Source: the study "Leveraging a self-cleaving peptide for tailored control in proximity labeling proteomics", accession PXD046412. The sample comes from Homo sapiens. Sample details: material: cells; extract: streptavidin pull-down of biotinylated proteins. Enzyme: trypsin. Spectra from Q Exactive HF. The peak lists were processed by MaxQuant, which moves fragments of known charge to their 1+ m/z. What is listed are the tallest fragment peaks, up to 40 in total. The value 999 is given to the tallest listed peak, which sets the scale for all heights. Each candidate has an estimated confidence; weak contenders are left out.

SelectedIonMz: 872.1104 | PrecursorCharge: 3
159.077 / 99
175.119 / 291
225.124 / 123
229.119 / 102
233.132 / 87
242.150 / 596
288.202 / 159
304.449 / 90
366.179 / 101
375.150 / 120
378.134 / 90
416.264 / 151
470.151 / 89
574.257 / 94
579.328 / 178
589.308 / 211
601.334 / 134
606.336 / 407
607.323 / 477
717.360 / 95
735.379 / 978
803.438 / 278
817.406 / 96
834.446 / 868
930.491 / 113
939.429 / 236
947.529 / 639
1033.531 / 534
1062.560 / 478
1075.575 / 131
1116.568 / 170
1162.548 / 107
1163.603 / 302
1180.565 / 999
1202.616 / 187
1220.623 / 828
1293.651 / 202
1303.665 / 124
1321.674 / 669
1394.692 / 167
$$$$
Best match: LQVEHPVTEM[Oxidation]ITGTDLVEW[Trp->Kynurenin]QLR (fairly high, 90%)
PTMs: oxidation on M10 and oxidation to kynurenine on W19; Calculated monoisotopic mass: 2613.3109 Da; Intensity explained: 92%; Cleavages seen: 16 of 21; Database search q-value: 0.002; From protein: Methylcrotonoyl-CoA carboxylase subunit alpha, mitochondrial (MCCC1, Q96RQ3); Position in protein: 340-361; Measured neutral mass: 2613.309 Da; Residues the ladder does not order: L1-Q2, V3-H5, P6-V7, T8-E9
Peak annotations:
175.119	y1+ +R
288.202	y2+ +L
416.264	y3+ +Q
606.336	y4+ +W[Trp->Kynurenin]
735.379	y5+ +E
834.446	y6+ +V
947.529	y7+ +L
1062.560	y8+ +D
1163.603	y9+ +T
1220.623	y10+ +G
1321.674	y11+ +T
242.150	b2+ +LQ
607.323	b5+ +VEH
803.438	b7+ +PV
1033.531	b9+ +TE
1180.565	b10+ +M[Oxidation]
1293.651	b11+ +I
1394.692	b12+ +T
717.360	y5-H2O+
1202.616	y10-H2O+
1303.665	y11-H2O+
225.124	b2-NH3+
589.308	b5-H2O+
1116.568	b10-CH4SO+
1162.548	b10-H2O+
579.328	a5+
159.077	TG internal
229.119	VE internal
366.179	VEH internal
375.150	TGTD internal
378.134	TEM[Oxidation] internal
574.257	PVTEM[Oxidation] internal